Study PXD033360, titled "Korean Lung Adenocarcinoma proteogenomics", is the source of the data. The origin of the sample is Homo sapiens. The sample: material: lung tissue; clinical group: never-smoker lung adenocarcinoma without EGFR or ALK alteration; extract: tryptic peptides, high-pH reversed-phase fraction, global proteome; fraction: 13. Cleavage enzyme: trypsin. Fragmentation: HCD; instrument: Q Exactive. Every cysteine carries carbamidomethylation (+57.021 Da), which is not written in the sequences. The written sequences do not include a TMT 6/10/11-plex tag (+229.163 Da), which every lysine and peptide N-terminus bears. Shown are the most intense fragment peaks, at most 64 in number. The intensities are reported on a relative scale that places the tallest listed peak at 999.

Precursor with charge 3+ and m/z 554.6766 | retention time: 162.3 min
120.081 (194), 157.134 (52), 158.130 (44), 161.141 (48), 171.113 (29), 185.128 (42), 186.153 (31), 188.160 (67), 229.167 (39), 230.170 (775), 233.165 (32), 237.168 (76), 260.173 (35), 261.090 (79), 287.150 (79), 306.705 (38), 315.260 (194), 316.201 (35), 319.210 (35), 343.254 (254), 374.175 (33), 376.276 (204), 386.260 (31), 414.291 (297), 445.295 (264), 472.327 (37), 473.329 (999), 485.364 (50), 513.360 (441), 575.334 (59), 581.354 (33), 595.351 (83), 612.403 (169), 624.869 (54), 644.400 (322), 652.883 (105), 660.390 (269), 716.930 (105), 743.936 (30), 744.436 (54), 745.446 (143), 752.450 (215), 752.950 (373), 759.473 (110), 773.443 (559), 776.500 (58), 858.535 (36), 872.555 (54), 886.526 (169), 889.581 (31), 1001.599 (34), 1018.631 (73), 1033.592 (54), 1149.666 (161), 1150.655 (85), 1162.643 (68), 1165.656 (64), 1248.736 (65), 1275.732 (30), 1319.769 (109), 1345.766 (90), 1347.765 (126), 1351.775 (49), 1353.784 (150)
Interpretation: IAVMELFRPK [0.99]
Mods: only the fixed ones; Chemical formula: C72[13C]8H134N16[15N]2O17S; Calculated monoisotopic mass: 1661.0104 Da; Precursor error: -1.5 ppm; Bonds covered: 9 of 9; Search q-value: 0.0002; Source protein: DNA damage-binding protein 1 (DDB1, Q16531); Position in protein: 61-70; Neutral mass: 1661.008 Da
Assignments:
| m/z | ion |
|---|---|
| 473.329 | y_2 |
| 230.170 | cleaved tag |
| 773.443 | b_5 |
| 513.360 | b_3 |
| 644.400 | b_4 |
| 414.291 | b_2 |
| 660.390 | y_9^2+ |
| 445.295 | y_5^2+ |
| 343.254 | b_1 |
| 376.276 | y_1 |
| 120.081 | imm(F) |
| 315.260 | a_1 |
| 612.403 | y_3-NH3 |
| 886.526 | b_6 |
| 1149.666 | y_7 |
| 745.446 | a_5 |
| 759.473 | y_4-NH3 |
| 1319.769 | y_9 |
| 595.351 | b_8^2+ |
| 261.090 | internal-ME |
| 237.168 | y_2^2+ |
| 1018.631 | y_6 |
| 1248.736 | y_8 |
| 575.334 | y_7^2+ |
| 776.500 | y_4 |
| 624.869 | y_8^2+ |
| 872.555 | y_5-NH3 |
| 1033.592 | b_7 |
| 485.364 | a_3 |
| 306.705 | y_3-NH3^2+ |
| 858.535 | a_6 |
| 1001.599 | y_6-NH3 |
| 374.175 | internal-MEL |
| 889.581 | y_5 |
| 171.113 | internal-AV |